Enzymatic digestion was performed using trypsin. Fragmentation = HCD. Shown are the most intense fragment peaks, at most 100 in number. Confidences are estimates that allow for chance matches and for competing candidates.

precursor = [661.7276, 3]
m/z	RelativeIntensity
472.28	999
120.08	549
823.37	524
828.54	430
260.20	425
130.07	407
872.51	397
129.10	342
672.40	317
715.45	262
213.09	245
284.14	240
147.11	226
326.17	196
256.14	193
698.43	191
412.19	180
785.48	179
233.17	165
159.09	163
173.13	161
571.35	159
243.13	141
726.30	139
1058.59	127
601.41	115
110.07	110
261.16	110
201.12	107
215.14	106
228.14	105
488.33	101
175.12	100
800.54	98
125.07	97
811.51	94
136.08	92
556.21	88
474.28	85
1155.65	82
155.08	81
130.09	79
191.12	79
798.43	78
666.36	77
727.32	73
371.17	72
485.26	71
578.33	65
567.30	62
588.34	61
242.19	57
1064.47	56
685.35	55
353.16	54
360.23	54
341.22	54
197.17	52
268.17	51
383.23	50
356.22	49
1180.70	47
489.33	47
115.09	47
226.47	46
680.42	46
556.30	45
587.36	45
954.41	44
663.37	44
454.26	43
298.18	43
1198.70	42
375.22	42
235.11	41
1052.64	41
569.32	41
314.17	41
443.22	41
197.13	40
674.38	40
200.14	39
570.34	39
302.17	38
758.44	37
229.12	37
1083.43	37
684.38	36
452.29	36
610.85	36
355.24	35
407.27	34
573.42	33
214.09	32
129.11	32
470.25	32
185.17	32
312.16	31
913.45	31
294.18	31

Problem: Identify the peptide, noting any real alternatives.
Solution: KLFVLNLPWSLTVPDIK
Conf.: 99%

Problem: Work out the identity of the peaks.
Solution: 120.08 immonium F, 129.10 y1-H2O, 130.09 y1-NH3, 147.11 y1, 159.09 immonium W, 173.13 internal SL-CO, 197.13 internal VP, 200.14 internal LN-CO, 201.12 internal SL, 213.09 internal PD, 215.14 internal LT, 228.14 internal LN, 229.12 internal DI, 233.17 internal LF-CO, 242.19 b2, 260.20 y2, 261.16 internal LF, 298.18 internal TVP, 302.17 internal SLT, 312.16 internal VPD, 326.17 internal PDI, 341.22 internal LNL, 353.16 internal PWS-H2O, 360.23 internal LFV, 371.17 internal PWS, 375.22 y3, 472.28 y4, 488.33 b4, 569.32 y10-H2O++, 571.35 y5, 573.42 a5, 578.33 y10++, 601.41 b5, 672.40 y6, 684.38 internal PWSLTV, 698.43 b6-NH3, 715.45 b6, 785.48 y7, 800.54 a7, 811.51 b7-NH3, 828.54 b7, 872.51 y8, 1058.59 y9, 1155.65 y10, 1180.70 b10-H2O, 1198.70 b10